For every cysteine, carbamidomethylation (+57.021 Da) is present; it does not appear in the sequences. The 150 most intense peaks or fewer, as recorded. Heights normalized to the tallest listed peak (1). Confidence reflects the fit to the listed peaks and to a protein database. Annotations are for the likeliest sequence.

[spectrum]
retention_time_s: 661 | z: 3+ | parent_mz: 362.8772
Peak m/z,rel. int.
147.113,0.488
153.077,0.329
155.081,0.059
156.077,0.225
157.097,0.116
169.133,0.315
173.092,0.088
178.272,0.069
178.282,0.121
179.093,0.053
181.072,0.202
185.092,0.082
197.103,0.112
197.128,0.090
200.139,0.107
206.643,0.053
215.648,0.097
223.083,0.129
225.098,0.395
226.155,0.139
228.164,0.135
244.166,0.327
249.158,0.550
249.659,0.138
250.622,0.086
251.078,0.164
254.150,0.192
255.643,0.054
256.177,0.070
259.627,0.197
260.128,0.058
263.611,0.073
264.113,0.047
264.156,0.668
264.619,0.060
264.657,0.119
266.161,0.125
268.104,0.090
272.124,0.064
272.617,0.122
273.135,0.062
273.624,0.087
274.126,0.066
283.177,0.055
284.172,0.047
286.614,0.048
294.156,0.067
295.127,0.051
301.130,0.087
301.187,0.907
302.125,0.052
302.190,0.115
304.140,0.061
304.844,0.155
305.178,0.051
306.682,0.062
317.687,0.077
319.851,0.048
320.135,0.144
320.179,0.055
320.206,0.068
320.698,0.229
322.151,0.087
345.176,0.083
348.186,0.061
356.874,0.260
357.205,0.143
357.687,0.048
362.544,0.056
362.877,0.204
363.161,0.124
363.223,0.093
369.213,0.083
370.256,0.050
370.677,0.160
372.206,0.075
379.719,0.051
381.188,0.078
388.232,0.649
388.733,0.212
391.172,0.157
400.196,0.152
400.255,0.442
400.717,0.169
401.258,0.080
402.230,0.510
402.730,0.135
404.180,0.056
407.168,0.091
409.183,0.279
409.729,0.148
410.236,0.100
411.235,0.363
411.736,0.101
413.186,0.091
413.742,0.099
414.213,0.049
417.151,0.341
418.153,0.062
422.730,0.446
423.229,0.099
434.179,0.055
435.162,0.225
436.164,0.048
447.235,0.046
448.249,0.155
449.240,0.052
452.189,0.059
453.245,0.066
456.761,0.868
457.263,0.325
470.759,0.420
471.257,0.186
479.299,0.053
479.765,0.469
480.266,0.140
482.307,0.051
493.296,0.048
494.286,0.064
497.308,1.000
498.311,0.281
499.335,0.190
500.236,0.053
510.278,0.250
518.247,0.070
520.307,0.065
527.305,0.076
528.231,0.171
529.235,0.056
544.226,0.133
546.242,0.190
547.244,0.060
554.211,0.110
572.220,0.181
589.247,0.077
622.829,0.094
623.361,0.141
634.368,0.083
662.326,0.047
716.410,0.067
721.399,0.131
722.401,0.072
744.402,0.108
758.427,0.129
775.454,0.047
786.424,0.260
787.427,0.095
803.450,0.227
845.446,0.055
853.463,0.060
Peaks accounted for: 147.113 y1, 206.643 b3++, 255.643 b4-NH3++, 256.177 b2, 264.156 b4++, 264.657 b4++ isotope, 266.161 y2-H2O, 284.172 y2, 320.698 b5++, 356.874 precursor-H2O+++, 357.205 precursor-H2O+++ isotope, 362.877 precursor+++, 402.230 b6++, 402.730 b6++ isotope, 414.213 int LYH, 447.235 y3, 456.761 y7-H2O++, 457.263 y7-H2O++ isotope, 470.759 b7++, 471.257 b7++ isotope, 510.278 b4-NH3, 527.305 b4, 623.361 b5-NH3, 775.454 a6, 786.424 b6-NH3, 787.427 b6-NH3 isotope, 803.450 b6
First choice: RVRDLYHK (99%)
Modifications: none; Molecular formula: C48H79N17O12; Theoretical neutral mass: 1085.6094 Da; Precursor mass error: +0.3 ppm; Explained intensity: 26%; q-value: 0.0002; Order not shown by the fragments: R1-V2

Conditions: Organisms in this study: Homo sapiens and Mus musculus. Experimental condition: genotype: JMJD5 catalytically dead mutant. The sample was digested using trypsin. Fragmentation: HCD; instrument: Orbitrap Fusion Lumos.